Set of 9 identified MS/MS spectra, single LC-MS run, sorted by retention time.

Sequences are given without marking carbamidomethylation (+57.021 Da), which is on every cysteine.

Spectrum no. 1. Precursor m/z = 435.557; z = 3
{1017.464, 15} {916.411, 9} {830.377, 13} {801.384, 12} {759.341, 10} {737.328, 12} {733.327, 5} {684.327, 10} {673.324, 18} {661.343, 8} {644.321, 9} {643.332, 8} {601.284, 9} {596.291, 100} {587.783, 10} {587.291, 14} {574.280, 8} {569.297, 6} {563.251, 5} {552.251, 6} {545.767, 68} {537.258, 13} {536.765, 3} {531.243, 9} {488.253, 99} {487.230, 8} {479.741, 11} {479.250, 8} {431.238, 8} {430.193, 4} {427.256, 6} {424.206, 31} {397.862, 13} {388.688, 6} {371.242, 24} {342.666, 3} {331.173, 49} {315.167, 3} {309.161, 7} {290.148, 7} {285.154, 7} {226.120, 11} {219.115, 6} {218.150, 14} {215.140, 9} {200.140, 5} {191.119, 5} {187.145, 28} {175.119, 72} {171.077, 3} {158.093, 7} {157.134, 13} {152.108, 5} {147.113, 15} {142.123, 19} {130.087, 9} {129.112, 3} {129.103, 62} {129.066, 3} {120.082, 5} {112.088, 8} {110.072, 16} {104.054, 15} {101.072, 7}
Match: ITDKADTNRDR (high, 99%)
Elemental formula: C51H89N19O21; Share of listed intensity explained: 62%; From protein: Synaptosomal-associated protein 23 (SNAP23, O00161); Order taken from the database: T7-R9
Labelled peaks: [(596.291, "y10^2+"), (488.253, "y8^2+"), (175.119, "y1"), (545.767, "y9^2+"), (331.173, "y5^2+"), (424.206, "y7^2+"), (187.145, "a2"), (587.291, "y10-H2O^2+"), (830.377, "y7-NH3"), (537.258, "y9-NH3^2+"), (397.862, "y10^3+"), (479.741, "y8-NH3^2+"), (587.783, "y10-NH3^2+"), (759.341, "y6-NH3"), (644.321, "b6"), (215.140, "b2"), (479.250, "y8-H2O^2+"), (643.332, "y5-H2O"), (487.230, "internal DTNR"), (661.343, "y5"), (112.088, "imm R-NH3"), (158.093, "y1-NH3"), (290.148, "y2"), (388.688, "y6^2+"), (200.140, "internal KA"), (430.193, "internal DKAD"), (315.167, "internal DKA"), (536.765, "y9-H2O^2+"), (129.112, "imm R")]

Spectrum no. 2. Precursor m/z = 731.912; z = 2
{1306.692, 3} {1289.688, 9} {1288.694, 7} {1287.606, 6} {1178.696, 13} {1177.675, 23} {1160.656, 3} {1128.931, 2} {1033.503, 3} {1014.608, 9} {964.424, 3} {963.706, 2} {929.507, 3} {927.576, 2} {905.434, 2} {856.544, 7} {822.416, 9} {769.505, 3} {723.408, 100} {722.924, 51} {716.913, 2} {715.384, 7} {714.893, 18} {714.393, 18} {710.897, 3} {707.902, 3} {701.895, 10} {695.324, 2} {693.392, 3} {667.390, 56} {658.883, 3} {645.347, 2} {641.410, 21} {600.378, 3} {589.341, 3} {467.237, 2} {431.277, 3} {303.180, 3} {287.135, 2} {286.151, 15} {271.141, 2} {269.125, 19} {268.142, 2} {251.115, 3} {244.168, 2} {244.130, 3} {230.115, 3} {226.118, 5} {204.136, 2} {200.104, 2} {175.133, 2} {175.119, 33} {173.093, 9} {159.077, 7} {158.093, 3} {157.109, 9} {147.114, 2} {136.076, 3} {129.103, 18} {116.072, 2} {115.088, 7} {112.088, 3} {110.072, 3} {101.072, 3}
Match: ERYSASKPLKGAR (high, 99%)
Elemental formula: C63H107N21O19; Share of listed intensity explained: 61%; From protein: Adenosylhomocysteinase (AHCY, P23526); Order taken from the database: P8-L9, G11-A12
Labelled peaks: [(723.408, "prec-NH3^2+"), (667.390, "y12^2+"), (175.119, "y1"), (1177.675, "y11"), (641.410, "y6"), (269.125, "b2-NH3"), (286.151, "b2"), (1289.688, "b12 13C"), (822.416, "b7"), (1014.608, "y10"), (157.109, "y1-H2O"), (856.544, "y8"), (1288.694, "b12"), (159.077, "internal SA"), (658.883, "y12-NH3^2+"), (431.277, "y4"), (303.180, "y3"), (769.505, "y7"), (1160.656, "b10"), (112.088, "imm R-NH3"), (589.341, "y11^2+"), (158.093, "y1-NH3"), (136.076, "imm Y"), (268.142, "b2-H2O"), (927.576, "y9")]

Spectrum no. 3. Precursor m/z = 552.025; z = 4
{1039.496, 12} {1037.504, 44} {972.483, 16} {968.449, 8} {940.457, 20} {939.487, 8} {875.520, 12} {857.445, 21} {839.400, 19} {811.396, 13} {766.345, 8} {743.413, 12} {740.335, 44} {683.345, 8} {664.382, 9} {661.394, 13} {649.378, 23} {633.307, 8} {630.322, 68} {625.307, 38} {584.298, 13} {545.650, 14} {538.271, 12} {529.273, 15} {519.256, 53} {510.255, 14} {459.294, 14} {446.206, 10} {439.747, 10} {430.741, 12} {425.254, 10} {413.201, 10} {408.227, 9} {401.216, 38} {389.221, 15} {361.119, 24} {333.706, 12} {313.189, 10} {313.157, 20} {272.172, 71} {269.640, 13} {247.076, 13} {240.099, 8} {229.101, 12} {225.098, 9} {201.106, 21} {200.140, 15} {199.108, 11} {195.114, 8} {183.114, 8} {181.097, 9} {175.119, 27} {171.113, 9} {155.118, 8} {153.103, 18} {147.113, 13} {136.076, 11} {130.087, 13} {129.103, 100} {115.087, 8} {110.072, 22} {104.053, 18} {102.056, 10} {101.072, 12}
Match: KAGPAKEQEPMPTVDSHEPR selected as M+1 (fairly high, 90%)
Elemental formula: C93H150N28O32S; Share of listed intensity explained: 53%; From protein: Jupiter microtubule associated homolog 2 (JPT2, Q9H910); Order taken from the database: K1-A2, G3-A5, K6-E9, P10-M11
Labelled peaks: [(272.172, "y2"), (519.256, "y9^2+"), (1037.504, "y9"), (740.335, "y6"), (401.216, "y3"), (625.307, "y5"), (175.119, "y1"), (110.072, "imm H"), (201.106, "internal PM-CO"), (940.457, "y8"), (313.157, "y5^2+"), (839.400, "y7"), (104.053, "imm M"), (200.140, "b2"), (269.640, "y4^2+"), (584.298, "b11^2+"), (538.271, "y4"), (229.101, "internal PM"), (101.072, "imm Q"), (199.108, "internal PT"), (413.201, "internal PTVD"), (425.254, "b5"), (102.056, "imm E"), (664.382, "b7-H2O"), (181.097, "internal PT-H2O"), (408.227, "b5-NH3"), (171.113, "internal PT-CO"), (225.098, "internal SH"), (683.345, "b13^2+"), (939.487, "b9"), (183.114, "b2-NH3"), (633.307, "y11^2+")]
Another precursor seems to contribute: MDNITQPER/2 at m/z 552.26, with b2 247.076, b3 361.119, y4 529.273, y5 630.322, y7 857.445, y8 972.483

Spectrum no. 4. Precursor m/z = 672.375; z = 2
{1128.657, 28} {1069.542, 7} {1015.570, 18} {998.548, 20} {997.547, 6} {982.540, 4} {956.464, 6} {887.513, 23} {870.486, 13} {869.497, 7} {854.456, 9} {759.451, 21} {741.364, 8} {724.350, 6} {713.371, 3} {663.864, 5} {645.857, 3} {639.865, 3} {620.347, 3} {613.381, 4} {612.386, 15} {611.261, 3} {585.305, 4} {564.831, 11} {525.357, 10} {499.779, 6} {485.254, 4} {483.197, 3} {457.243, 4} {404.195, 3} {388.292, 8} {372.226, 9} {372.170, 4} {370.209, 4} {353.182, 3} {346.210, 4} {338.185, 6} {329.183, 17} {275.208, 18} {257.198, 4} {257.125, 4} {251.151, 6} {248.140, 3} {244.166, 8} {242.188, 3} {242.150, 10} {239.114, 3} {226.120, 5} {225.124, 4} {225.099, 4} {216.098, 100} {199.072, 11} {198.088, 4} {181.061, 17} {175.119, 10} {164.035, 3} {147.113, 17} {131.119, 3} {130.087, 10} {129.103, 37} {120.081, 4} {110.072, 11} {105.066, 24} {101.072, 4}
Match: SQLQQFSHIKK (high, 99%)
Elemental formula: C60H98N18O17; Share of listed intensity explained: 78%; From protein: Zinc finger CCCH domain-containing protein 4 (ZC3H4, Q9UPT8); Order taken from the database: S1-Q2
Labelled peaks: [(216.098, "b2"), (129.103, "y1-H2O"), (1128.657, "y9"), (887.513, "y7"), (759.451, "y6"), (998.548, "y8-NH3"), (1015.570, "y8"), (275.208, "y2"), (329.183, "b3"), (147.113, "y1"), (612.386, "y5"), (870.486, "y7-NH3"), (564.831, "y9^2+"), (110.072, "imm H"), (199.072, "b2-NH3"), (242.150, "internal QL"), (130.087, "y1-NH3"), (525.357, "y4"), (388.292, "y3"), (869.497, "y7-H2O"), (1069.542, "b9"), (338.185, "internal SHI"), (956.464, "b8"), (251.151, "internal HI"), (997.547, "y8-H2O"), (499.779, "y8-NH3^2+"), (663.864, "prec-NH3^2+"), (101.072, "imm Q"), (485.254, "internal FSHI"), (198.088, "b2-H2O"), (120.081, "imm F"), (372.170, "internal FSH"), (585.305, "b5"), (225.099, "internal SH"), (370.209, "internal QLQ"), (257.198, "y2-H2O"), (457.243, "b4"), (257.125, "internal QQ"), (404.195, "internal QQF"), (620.347, "y10-NH3^2+"), (242.188, "internal IK")]

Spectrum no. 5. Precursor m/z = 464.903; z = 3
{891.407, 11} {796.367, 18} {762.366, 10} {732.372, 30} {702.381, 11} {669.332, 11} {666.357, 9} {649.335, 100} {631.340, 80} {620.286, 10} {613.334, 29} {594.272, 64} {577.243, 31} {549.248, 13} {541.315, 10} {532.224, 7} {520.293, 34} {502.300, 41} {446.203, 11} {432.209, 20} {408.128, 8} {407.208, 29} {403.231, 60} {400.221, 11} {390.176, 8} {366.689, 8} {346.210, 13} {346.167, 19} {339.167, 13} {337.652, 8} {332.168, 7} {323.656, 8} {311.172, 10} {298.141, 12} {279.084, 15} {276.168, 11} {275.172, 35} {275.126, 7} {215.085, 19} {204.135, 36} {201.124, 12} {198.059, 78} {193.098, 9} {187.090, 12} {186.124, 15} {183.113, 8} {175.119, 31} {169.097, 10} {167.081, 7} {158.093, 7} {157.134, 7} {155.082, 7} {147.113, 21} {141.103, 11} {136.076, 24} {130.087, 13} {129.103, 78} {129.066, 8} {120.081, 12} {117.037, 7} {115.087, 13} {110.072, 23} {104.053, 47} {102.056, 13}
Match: MKGYNPAEVGAAGK (high, 99%)
Elemental formula: C60H97N17O19S; Share of listed intensity explained: 53%; From protein: Translation initiation factor eIF2B subunit epsilon (EIF2B5, Q13144); Order taken from the database: M1-N5
Labelled peaks: [(631.340, "y7"), (129.103, "y1-H2O"), (594.272, "b5"), (403.231, "y5"), (104.053, "imm M"), (502.300, "y6"), (204.135, "y2"), (275.172, "y3"), (577.243, "b5-NH3"), (613.334, "y7-H2O"), (136.076, "imm Y"), (147.113, "y1"), (346.167, "b6^2+"), (186.124, "y2-H2O"), (130.087, "y1-NH3"), (346.210, "y4"), (102.056, "imm E"), (298.141, "internal PAE"), (141.103, "internal PA-CO"), (891.407, "b8"), (702.381, "y8"), (446.203, "b8^2+"), (400.221, "y9^2+"), (169.097, "internal PA"), (762.366, "b7"), (129.066, "internal GA"), (337.652, "b6-NH3^2+")]

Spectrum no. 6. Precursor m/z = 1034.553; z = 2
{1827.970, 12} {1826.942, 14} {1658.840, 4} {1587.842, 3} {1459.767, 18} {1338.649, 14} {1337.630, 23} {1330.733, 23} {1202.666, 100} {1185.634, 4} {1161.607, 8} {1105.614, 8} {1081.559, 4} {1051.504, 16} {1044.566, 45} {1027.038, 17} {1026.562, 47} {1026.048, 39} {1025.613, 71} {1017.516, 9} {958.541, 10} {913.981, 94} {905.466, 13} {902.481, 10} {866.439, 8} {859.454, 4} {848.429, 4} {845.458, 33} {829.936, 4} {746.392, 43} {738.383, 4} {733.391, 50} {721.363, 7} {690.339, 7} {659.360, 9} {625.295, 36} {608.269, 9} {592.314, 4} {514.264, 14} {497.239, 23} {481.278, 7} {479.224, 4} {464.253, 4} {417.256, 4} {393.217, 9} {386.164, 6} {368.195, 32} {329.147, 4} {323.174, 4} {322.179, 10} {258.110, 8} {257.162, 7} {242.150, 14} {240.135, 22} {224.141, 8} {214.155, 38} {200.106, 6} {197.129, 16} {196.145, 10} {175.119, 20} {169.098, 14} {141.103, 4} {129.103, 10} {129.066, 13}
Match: QIPAAQEQPFIVSNQNKR (high, 99%)
Elemental formula: C90H146N28O28; Share of listed intensity explained: 61%; From protein: Integrin alpha-2 (ITGA2, P17301); Order taken from the database: Q1-I2, P3-A4, N14-Q15, N16-K17
Labelled peaks: [(1202.666, "y10"), (913.981, "y16^2+"), (746.392, "y6"), (1026.048, "prec-NH3^2+"), (214.155, "a2"), (625.295, "internal PAAQEQ"), (845.458, "y7"), (368.195, "internal PAAQ"), (497.239, "internal PAAQE"), (1330.733, "y11"), (240.135, "internal PAA"), (175.119, "y1"), (1459.767, "y12"), (242.150, "b2"), (169.098, "internal PA"), (1826.942, "y16"), (905.466, "y16-NH3^2+"), (322.179, "b3-NH3"), (958.541, "y8"), (393.217, "b4-NH3"), (659.360, "y5"), (866.439, "b8"), (258.110, "internal QE"), (224.141, "b2-H2O"), (1105.614, "y9"), (481.278, "b5"), (386.164, "internal QEQ"), (829.936, "y14^2+"), (141.103, "internal PA-CO"), (464.253, "b5-NH3"), (848.429, "b8-H2O"), (738.383, "b7"), (329.147, "internal AQE"), (1185.634, "y10-NH3"), (592.314, "b6-NH3"), (417.256, "y3")]

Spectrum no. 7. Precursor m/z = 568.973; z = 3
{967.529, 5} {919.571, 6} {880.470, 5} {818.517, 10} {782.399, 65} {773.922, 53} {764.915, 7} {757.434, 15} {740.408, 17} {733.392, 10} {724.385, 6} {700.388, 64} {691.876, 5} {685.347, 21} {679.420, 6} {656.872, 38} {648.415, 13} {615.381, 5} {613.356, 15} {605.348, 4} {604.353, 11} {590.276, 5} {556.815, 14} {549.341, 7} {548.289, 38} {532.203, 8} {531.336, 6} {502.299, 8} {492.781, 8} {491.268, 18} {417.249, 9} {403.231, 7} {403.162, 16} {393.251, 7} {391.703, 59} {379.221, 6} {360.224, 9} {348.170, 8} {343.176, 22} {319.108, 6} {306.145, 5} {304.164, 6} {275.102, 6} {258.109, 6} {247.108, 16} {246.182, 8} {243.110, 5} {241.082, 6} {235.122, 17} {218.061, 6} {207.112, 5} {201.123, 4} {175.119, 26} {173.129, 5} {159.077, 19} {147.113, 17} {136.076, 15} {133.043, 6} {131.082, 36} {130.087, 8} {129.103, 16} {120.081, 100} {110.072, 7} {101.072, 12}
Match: SAFSSLQNIPESLRR (high, 99%)
Elemental formula: C73H121N23O24; Share of listed intensity explained: 48%; From protein: Protein Shroom3 (SHROOM3, Q8TF72); Order taken from the database: S1-A2, N8-I9, P10-E11, S12-R14
Labelled peaks: [(120.081, "imm F"), (700.388, "y12^2+"), (773.922, "y13^2+"), (656.872, "y11^2+"), (131.082, "a2"), (175.119, "y1"), (159.077, "b2"), (740.408, "y6-NH3"), (757.434, "y6"), (613.356, "y10^2+"), (556.815, "y9^2+"), (101.072, "imm Q"), (604.353, "y10-H2O^2+"), (492.781, "y8^2+"), (764.915, "y13-H2O^2+"), (379.221, "y6^2+"), (531.336, "y4"), (173.129, "internal SL-CO"), (306.145, "b3"), (243.110, "internal QN"), (967.529, "y8-NH3"), (691.876, "y12-NH3^2+"), (201.123, "internal SL")]

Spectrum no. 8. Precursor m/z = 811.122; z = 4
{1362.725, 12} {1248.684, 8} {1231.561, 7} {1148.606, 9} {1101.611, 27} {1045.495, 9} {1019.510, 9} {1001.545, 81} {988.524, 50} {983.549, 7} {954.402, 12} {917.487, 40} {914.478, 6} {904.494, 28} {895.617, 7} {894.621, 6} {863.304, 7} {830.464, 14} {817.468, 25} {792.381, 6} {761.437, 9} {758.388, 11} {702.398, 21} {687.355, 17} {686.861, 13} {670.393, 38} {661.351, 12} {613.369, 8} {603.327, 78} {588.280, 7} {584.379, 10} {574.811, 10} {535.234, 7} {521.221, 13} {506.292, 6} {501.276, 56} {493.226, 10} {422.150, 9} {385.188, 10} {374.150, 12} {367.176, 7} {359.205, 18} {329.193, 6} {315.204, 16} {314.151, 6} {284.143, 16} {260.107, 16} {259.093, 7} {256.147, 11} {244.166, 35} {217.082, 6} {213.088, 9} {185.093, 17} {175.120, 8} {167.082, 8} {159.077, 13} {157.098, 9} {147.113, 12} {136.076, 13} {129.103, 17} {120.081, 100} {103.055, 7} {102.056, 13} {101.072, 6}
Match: DAPWTASSSEKAPDMSSSEEFPSFGAQVAPK (fairly high, 90%)
Elemental formula: C141H209N35O51S; Share of listed intensity explained: 53%; From protein: Vigilin (HDLBP, Q00341); Order taken from the database: D1-A12, P13-E20, A26-V28
Labelled peaks: [(120.081, "imm F"), (1001.545, "y10"), (501.276, "y10^2+"), (670.393, "y7"), (244.166, "y2"), (904.494, "y9"), (817.468, "y8"), (185.093, "internal PS"), (129.103, "y1-H2O"), (284.143, "internal PW"), (315.204, "y3"), (159.077, "a2"), (102.056, "imm E"), (147.113, "y1"), (256.147, "internal PW-CO"), (574.811, "y11^2+"), (385.188, "internal PWT"), (157.098, "internal PS-CO"), (213.088, "internal PD"), (1148.606, "y11"), (613.369, "y6"), (167.082, "internal PS-H2O"), (588.280, "internal PSFGAQ"), (1231.561, "b12"), (367.176, "internal PWT-H2O"), (259.093, "internal EE"), (217.082, "internal SE"), (101.072, "imm Q")]

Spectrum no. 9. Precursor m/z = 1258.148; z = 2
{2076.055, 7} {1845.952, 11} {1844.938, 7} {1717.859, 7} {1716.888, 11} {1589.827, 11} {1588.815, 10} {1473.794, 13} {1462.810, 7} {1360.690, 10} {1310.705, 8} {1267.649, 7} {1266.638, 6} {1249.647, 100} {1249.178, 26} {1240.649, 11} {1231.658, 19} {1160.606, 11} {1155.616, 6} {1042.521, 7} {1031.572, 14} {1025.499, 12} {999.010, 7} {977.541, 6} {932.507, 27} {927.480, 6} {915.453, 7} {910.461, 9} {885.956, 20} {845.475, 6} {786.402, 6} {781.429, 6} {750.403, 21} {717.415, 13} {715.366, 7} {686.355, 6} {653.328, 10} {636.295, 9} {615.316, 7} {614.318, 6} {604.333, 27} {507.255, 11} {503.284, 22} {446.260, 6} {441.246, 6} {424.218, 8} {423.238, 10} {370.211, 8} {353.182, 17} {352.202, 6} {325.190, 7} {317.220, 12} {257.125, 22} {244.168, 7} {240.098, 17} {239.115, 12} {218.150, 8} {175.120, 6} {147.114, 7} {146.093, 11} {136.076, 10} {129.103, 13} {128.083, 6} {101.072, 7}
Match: QQIATEKQDLEAEVSQLTGEVAK (high, 99%)
Elemental formula: C106H179N29O41; Share of listed intensity explained: 71%; From protein: Protein diaphanous homolog 1 (DIAPH1, O60610); Order taken from the database: T5-E6
Labelled peaks: [(1249.647, "prec-NH3^2+"), (932.507, "y9"), (604.333, "y6"), (257.125, "b2"), (503.284, "y5"), (1231.658, "y12"), (353.182, "b3-NH3"), (240.098, "b2-NH3"), (1031.572, "y10"), (1473.794, "y14"), (129.103, "y1-H2O"), (717.415, "y7"), (1025.499, "b9-NH3"), (317.220, "y3"), (239.115, "b2-H2O"), (1160.606, "y11"), (1589.827, "y15 13C"), (1716.888, "y16"), (1845.952, "y17 13C"), (1360.690, "y13"), (653.328, "b6-H2O"), (1588.815, "y15"), (423.238, "b4-H2O"), (910.461, "b8-NH3"), (424.218, "b4-NH3"), (218.150, "y2"), (370.211, "b3"), (147.114, "y1"), (101.072, "a1"), (1844.938, "y17"), (1267.649, "b11-H2O 13C"), (1042.521, "b9"), (845.475, "y8"), (1266.638, "b11-H2O"), (1155.616, "b10"), (781.429, "b7-H2O"), (352.202, "b3-H2O"), (927.480, "b8"), (446.260, "y4"), (786.402, "y15-NH3^2+"), (441.246, "b4")]

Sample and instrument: In terms of species, the sample is from Homo sapiens. The sample: material: cell line; strain: PEO1. Cleavage enzyme: trypsin. Spectra were acquired by HCD fragmentation.